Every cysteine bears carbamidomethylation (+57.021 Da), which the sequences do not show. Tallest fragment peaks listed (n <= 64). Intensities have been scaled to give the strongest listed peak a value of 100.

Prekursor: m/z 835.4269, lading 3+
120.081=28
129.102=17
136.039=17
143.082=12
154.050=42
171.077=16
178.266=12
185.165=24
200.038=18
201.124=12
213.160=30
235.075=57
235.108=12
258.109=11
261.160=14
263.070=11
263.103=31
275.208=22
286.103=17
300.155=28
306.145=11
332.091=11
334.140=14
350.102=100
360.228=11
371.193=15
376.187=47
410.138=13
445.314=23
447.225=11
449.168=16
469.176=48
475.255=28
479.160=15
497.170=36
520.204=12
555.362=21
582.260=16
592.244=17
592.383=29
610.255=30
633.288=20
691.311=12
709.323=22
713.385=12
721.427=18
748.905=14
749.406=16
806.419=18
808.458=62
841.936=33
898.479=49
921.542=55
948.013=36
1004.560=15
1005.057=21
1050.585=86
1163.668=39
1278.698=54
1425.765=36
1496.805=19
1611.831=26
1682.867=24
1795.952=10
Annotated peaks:
- 120.08: immonium F
- 129.10: y1-H2O
- 171.08: b2-CH4SO
- 185.17: internal LV-CO
- 201.12: internal LS
- 213.16: internal LV
- 235.08: b2
- 235.11: internal DF-CO
- 258.11: internal ADA
- 261.16: internal FL
- 263.07: internal M[Oxidation]D
- 263.10: internal DF
- 275.21: y2
- 286.10: b3-CH4SO
- 300.16: internal LAD
- 332.09: b3-H2O
- 334.14: internal DAF
- 350.10: b3
- 360.23: internal FLV
- 371.19: internal LADA
- 376.19: internal DFL
- 410.14: internal M[Oxidation]DF
- 445.31: y4
- 447.23: internal AFDI
- 449.17: internal DAFD
- 469.18: a4
- 475.26: internal DFLV
- 479.16: b4-H2O
- 497.17: b4
- 582.26: a5
- 592.24: b5-H2O
- 592.38: y5
- 610.26: b5
- 691.31: b6-H2O
- 709.32: b6
- 713.39: y12 2+
- 721.43: y6
- 748.91: y13 2+
- 749.41: y13 2+ isotope
- 806.42: y14 2+
- 808.46: y7
- 841.94: y15 2+
- 898.48: y16 2+
- 921.54: y8
- 948.01: y17 2+
- 1004.56: y18 2+
- 1005.06: y18 2+ isotope
- 1050.59: y9
- 1163.67: y10
- 1278.70: y11
- 1425.77: y12
- 1496.81: y13
- 1611.83: y14
- 1682.87: y15
- 1795.95: y16
Assignment: SM[Oxidation]DFLVLADAFDIELSEFGIKK
Posterior probability: 99%
PTMs: oxidation on M2
Monoisotopic mass: 2503.2556 Da
Precursor mass error: +1.3 ppm
Matched intensity: 90%
Bond coverage: 18 of 21
Source protein: Condensin complex subunit 1 (YCS4, Q06156)
Position in protein: 562-583
Taxon: Saccharomyces cerevisiae
Termini: one end was not made by the enzyme

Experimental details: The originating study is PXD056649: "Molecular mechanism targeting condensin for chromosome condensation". The sample derives from Saccharomyces cerevisiae. The sample: material: recombinant full-length Sgo1 with condensin holo-complex; treatment: BS3 crosslinking; extract: gel band, GluC then trypsin digest. Enzyme: trypsin. The mass spectrometer was Orbitrap Fusion Lumos.